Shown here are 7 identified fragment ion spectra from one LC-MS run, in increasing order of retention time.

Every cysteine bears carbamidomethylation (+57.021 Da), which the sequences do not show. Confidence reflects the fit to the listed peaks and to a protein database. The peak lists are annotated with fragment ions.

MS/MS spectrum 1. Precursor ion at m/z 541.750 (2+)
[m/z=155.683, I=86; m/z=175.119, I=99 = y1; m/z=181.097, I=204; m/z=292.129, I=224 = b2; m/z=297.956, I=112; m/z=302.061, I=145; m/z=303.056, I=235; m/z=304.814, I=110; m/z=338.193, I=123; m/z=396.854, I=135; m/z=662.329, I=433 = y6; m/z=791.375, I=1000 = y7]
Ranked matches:
1. YQEAVDAMR - probable
Calculated monoisotopic mass: 1081.4862 Da
Intensity explained: 60%

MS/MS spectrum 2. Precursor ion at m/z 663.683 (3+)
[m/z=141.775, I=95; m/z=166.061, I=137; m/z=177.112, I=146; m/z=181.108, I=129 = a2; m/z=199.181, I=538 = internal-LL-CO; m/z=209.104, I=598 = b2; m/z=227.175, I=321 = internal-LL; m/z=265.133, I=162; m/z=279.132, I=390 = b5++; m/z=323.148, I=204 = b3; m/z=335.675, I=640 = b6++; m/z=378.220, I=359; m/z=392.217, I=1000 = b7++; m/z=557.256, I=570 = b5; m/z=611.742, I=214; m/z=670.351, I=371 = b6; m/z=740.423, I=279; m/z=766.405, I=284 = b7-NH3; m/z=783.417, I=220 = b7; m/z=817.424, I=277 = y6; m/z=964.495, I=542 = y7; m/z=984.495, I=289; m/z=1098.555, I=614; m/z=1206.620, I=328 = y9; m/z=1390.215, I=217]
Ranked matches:
1. AHNPHLLIEFYEQHLK - probable
Calculated monoisotopic mass: 1988.0268 Da
Intensity explained: 72%

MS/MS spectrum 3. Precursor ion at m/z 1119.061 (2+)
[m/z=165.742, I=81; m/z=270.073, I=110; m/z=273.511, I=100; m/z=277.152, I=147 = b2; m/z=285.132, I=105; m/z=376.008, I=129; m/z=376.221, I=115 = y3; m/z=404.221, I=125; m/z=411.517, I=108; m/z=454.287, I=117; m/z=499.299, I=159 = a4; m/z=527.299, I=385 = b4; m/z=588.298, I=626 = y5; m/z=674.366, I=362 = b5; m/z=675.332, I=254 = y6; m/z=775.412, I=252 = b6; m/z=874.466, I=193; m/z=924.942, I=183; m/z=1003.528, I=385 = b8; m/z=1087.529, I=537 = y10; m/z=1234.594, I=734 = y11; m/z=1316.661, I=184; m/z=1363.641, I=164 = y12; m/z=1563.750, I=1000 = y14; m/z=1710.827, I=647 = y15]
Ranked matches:
1. LYIHFTVEFPDSLSPDQTK - confident
Calculated monoisotopic mass: 2236.1052 Da
Intensity explained: 80%

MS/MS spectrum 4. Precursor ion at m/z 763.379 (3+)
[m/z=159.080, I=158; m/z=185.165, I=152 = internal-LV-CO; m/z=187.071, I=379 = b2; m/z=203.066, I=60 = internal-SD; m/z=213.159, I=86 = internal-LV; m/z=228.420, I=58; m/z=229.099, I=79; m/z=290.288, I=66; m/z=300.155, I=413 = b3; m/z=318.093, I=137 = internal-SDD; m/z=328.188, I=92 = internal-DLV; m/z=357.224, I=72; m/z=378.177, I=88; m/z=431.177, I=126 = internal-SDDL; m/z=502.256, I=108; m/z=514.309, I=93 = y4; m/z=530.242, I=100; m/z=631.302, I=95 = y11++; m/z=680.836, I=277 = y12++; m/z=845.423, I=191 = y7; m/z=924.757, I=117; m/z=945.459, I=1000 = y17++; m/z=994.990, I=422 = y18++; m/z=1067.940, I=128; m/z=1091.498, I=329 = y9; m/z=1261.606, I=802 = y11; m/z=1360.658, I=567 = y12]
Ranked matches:
1. GELVSDDLVVGIMDEAMNRPK - probable
Calculated monoisotopic mass: 2287.1188 Da
Intensity explained: 84%

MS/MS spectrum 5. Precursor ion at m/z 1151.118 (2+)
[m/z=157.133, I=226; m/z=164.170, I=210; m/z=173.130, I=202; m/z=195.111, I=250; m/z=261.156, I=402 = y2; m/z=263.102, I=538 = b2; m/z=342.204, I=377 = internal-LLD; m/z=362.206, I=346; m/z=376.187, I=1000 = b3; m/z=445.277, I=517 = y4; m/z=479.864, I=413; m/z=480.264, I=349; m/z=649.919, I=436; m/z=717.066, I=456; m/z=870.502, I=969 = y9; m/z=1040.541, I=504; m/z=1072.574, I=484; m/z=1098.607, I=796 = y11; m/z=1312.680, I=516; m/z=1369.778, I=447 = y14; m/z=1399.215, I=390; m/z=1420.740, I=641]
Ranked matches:
1. DFLLDLQSGTLDLGPAVTALNK - probable
Calculated monoisotopic mass: 2300.2264 Da
Intensity explained: 48%

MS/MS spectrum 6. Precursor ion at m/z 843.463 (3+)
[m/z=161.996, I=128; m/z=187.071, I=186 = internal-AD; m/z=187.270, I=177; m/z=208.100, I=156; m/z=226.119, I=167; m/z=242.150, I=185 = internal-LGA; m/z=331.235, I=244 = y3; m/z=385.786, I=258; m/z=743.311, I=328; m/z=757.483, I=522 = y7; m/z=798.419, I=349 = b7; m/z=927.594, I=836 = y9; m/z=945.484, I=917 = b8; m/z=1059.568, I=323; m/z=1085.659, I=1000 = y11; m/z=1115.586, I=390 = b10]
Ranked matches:
1. LADHTFLFLGAGEAGTGIAELIALK - probable
Calculated monoisotopic mass: 2527.3686 Da
Intensity explained: 75%

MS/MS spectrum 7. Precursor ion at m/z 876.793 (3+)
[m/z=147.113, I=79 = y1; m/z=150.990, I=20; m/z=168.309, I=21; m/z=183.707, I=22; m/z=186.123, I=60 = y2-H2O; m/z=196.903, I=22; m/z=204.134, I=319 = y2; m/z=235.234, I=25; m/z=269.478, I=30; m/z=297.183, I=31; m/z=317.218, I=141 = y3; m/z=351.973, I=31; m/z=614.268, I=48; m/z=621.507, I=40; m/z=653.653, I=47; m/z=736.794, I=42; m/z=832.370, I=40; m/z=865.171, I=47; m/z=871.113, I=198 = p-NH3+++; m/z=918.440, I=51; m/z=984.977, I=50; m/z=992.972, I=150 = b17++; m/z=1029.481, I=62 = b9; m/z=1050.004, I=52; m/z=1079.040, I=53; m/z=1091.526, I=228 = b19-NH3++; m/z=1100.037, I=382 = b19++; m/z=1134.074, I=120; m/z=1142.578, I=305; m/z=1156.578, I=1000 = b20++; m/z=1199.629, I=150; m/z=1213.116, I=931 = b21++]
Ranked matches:
1. RLGCGQVEELIEEARDELTLIGK - probable
Calculated monoisotopic mass: 2627.3589 Da
Intensity explained: 74%

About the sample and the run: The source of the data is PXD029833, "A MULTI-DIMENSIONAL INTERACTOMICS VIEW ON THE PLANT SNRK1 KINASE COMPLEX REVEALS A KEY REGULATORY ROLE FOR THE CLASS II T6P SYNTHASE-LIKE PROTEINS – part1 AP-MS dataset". This sample is of Arabidopsis thaliana origin. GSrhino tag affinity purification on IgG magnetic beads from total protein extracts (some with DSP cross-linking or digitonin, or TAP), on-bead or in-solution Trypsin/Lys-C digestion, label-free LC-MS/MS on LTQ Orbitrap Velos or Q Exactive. Enzyme used for proteolysis: trypsin.